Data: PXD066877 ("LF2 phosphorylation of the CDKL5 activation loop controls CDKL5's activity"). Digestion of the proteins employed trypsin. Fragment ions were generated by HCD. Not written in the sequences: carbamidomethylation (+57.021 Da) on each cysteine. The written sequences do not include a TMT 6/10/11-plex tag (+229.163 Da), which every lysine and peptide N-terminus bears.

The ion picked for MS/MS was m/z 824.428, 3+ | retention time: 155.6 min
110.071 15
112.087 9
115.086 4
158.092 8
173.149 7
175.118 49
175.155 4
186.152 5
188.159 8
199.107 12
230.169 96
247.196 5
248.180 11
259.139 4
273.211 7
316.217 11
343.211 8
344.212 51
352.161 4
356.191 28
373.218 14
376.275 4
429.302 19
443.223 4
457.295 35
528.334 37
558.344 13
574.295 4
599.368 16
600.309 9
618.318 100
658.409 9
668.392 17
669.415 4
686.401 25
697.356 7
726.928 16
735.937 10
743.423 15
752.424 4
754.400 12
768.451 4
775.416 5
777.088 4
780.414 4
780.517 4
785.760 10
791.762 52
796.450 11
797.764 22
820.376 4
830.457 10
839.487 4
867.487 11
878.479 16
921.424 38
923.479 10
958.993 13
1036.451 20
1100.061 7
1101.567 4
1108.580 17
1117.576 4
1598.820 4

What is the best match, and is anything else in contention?
NLAAS(+79.97)QALKDTSDGTSPTR [90%]

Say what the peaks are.
imm R-NH3 (112.087), y1-NH3 (158.092), y1 (175.118), int(PT) (199.107), tag ion (230.169), y2-NH3 (259.139), a1 (316.217), b1 (344.212), y3-NH3 (356.191), y3 (373.218), a2 (429.302), y4-NH3 (443.223), b2 (457.295), b3 (528.334), b4 (599.368), y6-H2O (600.309), y6 (618.318), b5-H3PO4 (668.392), b9-H3PO4²⁺ (669.415), y11²⁺ (697.356), b10-H3PO4²⁺ (726.928), y13-H2O²⁺ (780.414), p-H3PO4³⁺ (791.762), b6-H3PO4 (796.450), y8 (820.376), b7-H3PO4 (867.487), b13-H3PO4²⁺ (878.479), y9 (921.424), y16-H3PO4²⁺ (923.479), y17-H3PO4²⁺ (958.993), y10 (1036.451)

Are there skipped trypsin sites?
Missed cleavage count: 1; located after K9.

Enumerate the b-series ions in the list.
b1, b2, b3 and b4.

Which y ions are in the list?
y1, y3, y6, y8, y9, y10 and y11.

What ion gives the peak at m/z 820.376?
m/z 820.376, ion y8, the last 8 residues (SDGTSPTR), charge 1+.